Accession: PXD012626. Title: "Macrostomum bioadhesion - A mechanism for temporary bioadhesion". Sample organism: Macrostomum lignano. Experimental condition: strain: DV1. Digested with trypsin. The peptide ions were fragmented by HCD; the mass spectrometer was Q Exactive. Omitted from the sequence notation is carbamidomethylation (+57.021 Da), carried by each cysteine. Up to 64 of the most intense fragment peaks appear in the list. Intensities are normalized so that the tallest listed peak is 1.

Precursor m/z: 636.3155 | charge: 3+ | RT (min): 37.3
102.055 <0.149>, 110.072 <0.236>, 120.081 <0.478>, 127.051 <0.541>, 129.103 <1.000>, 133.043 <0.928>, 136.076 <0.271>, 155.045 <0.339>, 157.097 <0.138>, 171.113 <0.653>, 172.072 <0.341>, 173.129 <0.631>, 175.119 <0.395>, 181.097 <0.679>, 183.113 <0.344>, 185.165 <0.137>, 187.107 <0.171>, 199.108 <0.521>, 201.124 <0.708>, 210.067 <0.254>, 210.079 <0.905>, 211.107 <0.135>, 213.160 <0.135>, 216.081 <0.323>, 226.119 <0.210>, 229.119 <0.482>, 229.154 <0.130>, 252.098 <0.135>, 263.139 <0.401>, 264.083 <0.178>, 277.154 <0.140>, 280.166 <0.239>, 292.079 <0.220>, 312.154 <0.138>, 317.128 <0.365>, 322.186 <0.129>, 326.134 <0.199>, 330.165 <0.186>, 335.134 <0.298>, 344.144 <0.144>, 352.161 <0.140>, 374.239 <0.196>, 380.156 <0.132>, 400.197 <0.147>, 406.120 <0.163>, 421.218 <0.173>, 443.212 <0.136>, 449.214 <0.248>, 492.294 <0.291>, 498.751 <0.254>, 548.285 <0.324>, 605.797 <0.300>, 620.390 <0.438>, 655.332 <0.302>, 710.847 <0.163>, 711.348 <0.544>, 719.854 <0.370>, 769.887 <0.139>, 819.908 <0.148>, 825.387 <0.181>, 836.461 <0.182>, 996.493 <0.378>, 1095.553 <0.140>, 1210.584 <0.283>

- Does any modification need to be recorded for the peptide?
  The answer is no.

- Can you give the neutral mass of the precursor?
  Computed: 1905.925 Da. Method: (m/z − 1.00728) × 3.

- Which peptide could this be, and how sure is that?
  GNPTVEVDVCTDKGLFR
Chance of being right: 99%

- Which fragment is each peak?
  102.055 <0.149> [imm(E)], 110.072 <0.236> [unassigned], 120.081 <0.478> [imm(F)], 127.051 <0.541> [unassigned], 129.103 <1.000> [unassigned], 133.043 <0.928> [imm(C(cam))], 136.076 <0.271> [unassigned], 155.045 <0.339> [b2-NH3], 157.097 <0.138> [unassigned], 171.113 <0.653> [unassigned], 172.072 <0.341> [b2], 173.129 <0.631> [unassigned], 175.119 <0.395> [y1], 181.097 <0.679> [unassigned], 183.113 <0.344> [unassigned], 185.165 <0.137> [unassigned], 187.107 <0.171> [unassigned], 199.108 <0.521> [unassigned], 201.124 <0.708> [unassigned], 210.067 <0.254> [unassigned], 210.079 <0.905> [unassigned], 211.107 <0.135> [unassigned], 213.160 <0.135> [unassigned], 216.081 <0.323> [unassigned], 226.119 <0.210> [unassigned], 229.119 <0.482> [unassigned], 229.154 <0.130> [unassigned], 252.098 <0.135> [b3-NH3], 263.139 <0.401> [unassigned], 264.083 <0.178> [unassigned], 277.154 <0.140> [unassigned], 280.166 <0.239> [unassigned], 292.079 <0.220> [unassigned], 312.154 <0.138> [int(TVE-H2O)], 317.128 <0.365> [unassigned], 322.186 <0.129> [y2], 326.134 <0.199> [int(EVD-H2O)], 330.165 <0.186> [int(TVE)], 335.134 <0.298> [unassigned], 344.144 <0.144> [int(EVD)], 352.161 <0.140> [b4-H2O], 374.239 <0.196> [unassigned], 380.156 <0.132> [unassigned], 400.197 <0.147> [unassigned], 406.120 <0.163> [unassigned], 421.218 <0.173> [unassigned], 443.212 <0.136> [int(VEVD)], 449.214 <0.248> [unassigned], 492.294 <0.291> [y4], 498.751 <0.254> [y8^2], 548.285 <0.324> [y9^2], 605.797 <0.300> [y10^2], 620.390 <0.438> [y5], 655.332 <0.302> [y11^2], 710.847 <0.163> [y12-H2O^2], 711.348 <0.544> [y12-NH3^2], 719.854 <0.370> [y12^2], 769.887 <0.139> [unassigned], 819.908 <0.148> [y14^2], 825.387 <0.181> [unassigned], 836.461 <0.182> [y7], 996.493 <0.378> [y8], 1095.553 <0.140> [y9], 1210.584 <0.283> [y10]